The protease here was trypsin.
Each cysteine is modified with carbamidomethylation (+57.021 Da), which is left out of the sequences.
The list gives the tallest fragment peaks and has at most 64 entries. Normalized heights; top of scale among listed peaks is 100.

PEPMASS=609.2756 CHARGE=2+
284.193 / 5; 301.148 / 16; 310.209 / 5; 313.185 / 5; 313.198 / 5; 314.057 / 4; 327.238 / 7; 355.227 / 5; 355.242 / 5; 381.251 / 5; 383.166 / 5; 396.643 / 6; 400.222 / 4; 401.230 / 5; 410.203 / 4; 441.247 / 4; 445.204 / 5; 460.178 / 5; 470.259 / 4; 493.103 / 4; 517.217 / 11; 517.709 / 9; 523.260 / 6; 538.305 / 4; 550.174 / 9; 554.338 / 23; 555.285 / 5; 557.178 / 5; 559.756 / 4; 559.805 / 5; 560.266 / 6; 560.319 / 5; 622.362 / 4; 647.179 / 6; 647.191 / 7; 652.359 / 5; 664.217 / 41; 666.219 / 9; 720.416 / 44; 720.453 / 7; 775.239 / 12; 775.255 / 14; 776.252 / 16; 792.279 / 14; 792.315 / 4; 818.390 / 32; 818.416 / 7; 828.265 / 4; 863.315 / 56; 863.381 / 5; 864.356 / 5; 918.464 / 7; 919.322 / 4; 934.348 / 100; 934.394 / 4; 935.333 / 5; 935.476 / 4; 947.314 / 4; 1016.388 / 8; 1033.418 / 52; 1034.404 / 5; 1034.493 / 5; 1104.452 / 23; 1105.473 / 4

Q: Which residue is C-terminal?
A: K (lysine).

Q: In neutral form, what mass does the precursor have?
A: The m/z less the proton mass (1.00728), all multiplied by 2, is 1216.537 Da.

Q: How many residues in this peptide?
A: Peptide length = 10 residues.

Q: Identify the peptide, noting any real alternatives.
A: IAVAAQNCY(ph)K
Assignment confidence: confident

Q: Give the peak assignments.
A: 550.17 [y3]; 664.22 [y4]; 792.28 [y5]; 396.64 [y5 2+]; 863.32 [y6]; 934.35 [y7]; 1033.42 [y8]; 517.22 [y8 2+]; 1104.45 [y9]; 284.19 [b3]; 554.34 [b6]; 647.19 [y4-NH3]; 775.26 [y5-NH3]; 1016.39 [y8-NH3]

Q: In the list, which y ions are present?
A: y3, y4, y5, y6, y7, y8 and y9.

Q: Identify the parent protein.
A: Triosephosphate isomerase (TPI1, P60174), residues 60 to 69.